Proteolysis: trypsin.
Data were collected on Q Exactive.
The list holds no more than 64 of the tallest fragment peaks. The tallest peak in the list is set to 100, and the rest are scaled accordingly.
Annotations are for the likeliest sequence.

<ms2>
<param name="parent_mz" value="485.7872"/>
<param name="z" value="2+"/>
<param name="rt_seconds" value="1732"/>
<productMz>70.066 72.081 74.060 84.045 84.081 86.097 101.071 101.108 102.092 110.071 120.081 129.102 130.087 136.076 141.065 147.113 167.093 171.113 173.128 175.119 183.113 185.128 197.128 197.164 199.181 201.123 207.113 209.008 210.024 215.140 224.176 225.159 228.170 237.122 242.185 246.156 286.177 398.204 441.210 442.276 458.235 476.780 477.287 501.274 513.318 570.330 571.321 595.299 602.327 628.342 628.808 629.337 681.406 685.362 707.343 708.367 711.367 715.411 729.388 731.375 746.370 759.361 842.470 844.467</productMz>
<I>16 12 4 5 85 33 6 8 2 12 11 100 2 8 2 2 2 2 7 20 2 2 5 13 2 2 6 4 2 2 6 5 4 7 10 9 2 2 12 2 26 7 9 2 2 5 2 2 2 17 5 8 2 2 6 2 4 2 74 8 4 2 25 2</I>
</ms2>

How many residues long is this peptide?
A total of 9 residues.

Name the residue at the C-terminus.
It is arginine (R).

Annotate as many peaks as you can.
175.119 -> y1, 458.235 -> y4, 571.321 -> y5, 628.342 -> y6, 729.388 -> y7, 842.470 -> y8, 242.185 -> b2, 441.210 -> y4-17, 224.176 -> b2-18, 225.159 -> b2-17, 101.108 -> a1, 476.780 -> parent-18^2+, 171.113 -> GL internal, 197.128 -> LT-18 internal, 215.140 -> LT internal, 70.066 -> immonium P, 74.060 -> immonium T, 84.045 -> immonium E-18, 84.081 -> immonium K-17, 86.097 -> immonium L/I

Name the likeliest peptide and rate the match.
KLTGLPGER (very strong, 99%)

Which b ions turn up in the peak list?
b2.

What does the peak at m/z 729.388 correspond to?
m/z 729.388 corresponds to y7, i.e. the last 7 residues (TGLPGER), charge 1+.

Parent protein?
Alanine--tRNA ligase (alaS, A0A9R0NV71), residues 141 to 149.

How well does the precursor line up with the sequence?
The mass error is -0.9 ppm, as the calculated m/z is 485.7876.